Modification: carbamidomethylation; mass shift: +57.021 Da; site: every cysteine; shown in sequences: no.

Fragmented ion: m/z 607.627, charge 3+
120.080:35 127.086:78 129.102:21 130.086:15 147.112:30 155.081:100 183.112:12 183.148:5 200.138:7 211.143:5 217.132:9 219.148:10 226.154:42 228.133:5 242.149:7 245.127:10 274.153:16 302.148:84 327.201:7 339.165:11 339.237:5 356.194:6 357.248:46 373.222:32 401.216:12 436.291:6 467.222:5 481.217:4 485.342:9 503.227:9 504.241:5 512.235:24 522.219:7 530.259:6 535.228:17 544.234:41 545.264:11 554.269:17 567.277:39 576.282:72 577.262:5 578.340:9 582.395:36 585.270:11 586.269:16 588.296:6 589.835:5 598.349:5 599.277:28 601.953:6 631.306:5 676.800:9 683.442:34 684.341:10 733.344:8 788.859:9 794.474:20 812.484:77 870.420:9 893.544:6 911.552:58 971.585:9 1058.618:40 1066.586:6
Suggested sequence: QVQLSEEHWVHESGR (more likely than not)
Marked peaks:
| m/z | ion |
|---|---|
| 585.270 | y5+ |
| 684.341 | y6+ |
| 870.420 | y7+ |
| 504.241 | y8++ |
| 676.800 | y11++ |
| 733.344 | y12++ |
| 228.133 | b2+ |
| 356.194 | b3+ |
| 302.148 | y3-NH3+ |
| 788.859 | y13-NH3++ |
| 339.165 | b3-NH3+ |
| 467.222 | b8-H2O++ |
| 200.138 | a2+ |
| 601.953 | p-NH3+++ |

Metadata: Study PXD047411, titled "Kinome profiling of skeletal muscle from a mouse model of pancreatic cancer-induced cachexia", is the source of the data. The biological source of the sample is Mus musculus. Sample details: strain: C57BL/6J; material: quadriceps muscle; extract: multiplexed kinase inhibitor bead enrichment. The proteins had been digested by trypsin. Run on Q Exactive HF, fragmented with HCD.